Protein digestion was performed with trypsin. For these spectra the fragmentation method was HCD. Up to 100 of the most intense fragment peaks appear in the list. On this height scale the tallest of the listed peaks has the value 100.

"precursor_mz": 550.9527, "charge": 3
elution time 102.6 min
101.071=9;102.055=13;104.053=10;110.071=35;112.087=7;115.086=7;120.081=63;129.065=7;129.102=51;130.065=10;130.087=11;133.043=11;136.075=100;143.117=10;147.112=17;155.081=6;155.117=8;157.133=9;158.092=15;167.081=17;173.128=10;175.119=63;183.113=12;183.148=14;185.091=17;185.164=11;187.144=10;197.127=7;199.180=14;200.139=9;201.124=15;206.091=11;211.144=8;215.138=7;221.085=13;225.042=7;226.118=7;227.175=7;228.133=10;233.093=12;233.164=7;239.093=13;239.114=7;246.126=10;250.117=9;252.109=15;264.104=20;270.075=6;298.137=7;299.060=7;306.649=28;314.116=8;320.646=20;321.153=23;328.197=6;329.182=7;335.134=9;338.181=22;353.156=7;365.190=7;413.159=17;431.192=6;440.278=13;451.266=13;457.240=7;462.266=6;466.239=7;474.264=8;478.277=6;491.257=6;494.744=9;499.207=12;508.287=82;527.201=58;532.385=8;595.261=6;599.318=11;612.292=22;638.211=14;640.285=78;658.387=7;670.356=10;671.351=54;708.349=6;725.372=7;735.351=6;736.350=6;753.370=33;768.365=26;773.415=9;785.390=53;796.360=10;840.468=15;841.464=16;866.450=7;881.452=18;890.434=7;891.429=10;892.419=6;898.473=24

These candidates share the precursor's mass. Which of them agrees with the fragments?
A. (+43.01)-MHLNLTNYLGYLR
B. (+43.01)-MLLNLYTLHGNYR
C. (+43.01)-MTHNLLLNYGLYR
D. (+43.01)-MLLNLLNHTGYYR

Candidate C. Matched b and y ions per candidate: 5 for A, 2 for B, 14 for C and 3 for D.

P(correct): 99%
Assignments: 136.075: imm(Y) | 508.287: y4 | 640.285: b5 | 175.119: y1 | 527.201: b4 | 671.351: y5 | 785.390: y6 | 110.071: imm(H) | 753.370: b6 | 768.365: y6-NH3 | 898.473: y7 | 321.153: y2-NH3 | 338.181: y2 | 612.292: a5 | 264.104: b4(2+) | 320.646: b5(2+) | 881.452: y7-NH3 | 413.159: b3 | 252.109: HN internal | 158.092: y1-NH3 | 199.180: LL-CO internal | 451.266: y3 | 499.207: a4 | 228.133: NL internal | 104.053: imm(M) | 335.134: NYG internal | 200.139: NL-CO internal | 112.087: imm(R-NH3) | 466.239: THNL internal | 353.156: THN internal | 365.190: HNL internal | 725.372: a6 | 239.114: TH internal | 866.450: b7 | 227.175: LL internal | 491.257: y4-NH3 | 478.277: HNLL internal | 735.351: b6-H2O